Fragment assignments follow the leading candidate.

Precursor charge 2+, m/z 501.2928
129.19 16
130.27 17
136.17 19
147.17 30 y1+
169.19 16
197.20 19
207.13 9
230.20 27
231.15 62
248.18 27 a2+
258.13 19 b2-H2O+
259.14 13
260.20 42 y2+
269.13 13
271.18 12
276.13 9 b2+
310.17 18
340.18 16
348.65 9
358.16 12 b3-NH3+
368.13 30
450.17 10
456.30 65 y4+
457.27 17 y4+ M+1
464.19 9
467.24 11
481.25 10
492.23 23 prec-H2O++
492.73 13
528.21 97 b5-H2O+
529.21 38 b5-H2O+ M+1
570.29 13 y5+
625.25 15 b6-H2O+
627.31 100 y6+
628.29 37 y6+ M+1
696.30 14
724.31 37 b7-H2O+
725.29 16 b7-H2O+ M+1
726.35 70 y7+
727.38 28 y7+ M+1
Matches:
- QFVGNPVIK, probability 0.99
PTMs: none
Formula: C47H76N12O12
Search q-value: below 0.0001
Measured neutral mass: 1000.571 Da

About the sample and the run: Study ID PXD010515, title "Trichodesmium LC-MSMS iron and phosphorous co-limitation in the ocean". The sample material stems from Trichodesmium erythraeum IMS101. The sample: strain: IMS101. Enzyme used for proteolysis: trypsin. The experiment used Orbitrap Fusion as its mass spectrometer. Fragment masses are of low resolution, good to about 0.5 m/z.